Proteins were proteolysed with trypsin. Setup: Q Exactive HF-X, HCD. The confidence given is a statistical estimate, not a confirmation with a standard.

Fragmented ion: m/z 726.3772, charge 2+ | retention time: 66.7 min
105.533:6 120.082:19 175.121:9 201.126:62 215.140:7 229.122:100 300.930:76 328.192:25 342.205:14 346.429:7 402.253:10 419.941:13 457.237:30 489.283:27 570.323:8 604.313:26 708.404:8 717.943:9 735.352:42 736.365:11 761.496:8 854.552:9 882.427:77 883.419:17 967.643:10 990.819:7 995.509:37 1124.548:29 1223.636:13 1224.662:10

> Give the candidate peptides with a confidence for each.
DIVELFMDSGLGR [confident]

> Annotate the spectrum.
175.12 = y1; 402.25 = y4; 489.28 = y5; 604.31 = y6; 735.35 = y7; 882.43 = y8; 995.51 = y9; 1124.55 = y10; 1223.64 = y11; 229.12 = b2; 328.19 = b3; 457.24 = b4; 570.32 = b5; 201.13 = a2; 342.21 = internal-IVE; 120.08 = Imm-F

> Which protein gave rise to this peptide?
Chromosome partition protein Smc (smc, A0A2X0QQ28, Brochothrix thermosphacta), residues 123 to 135.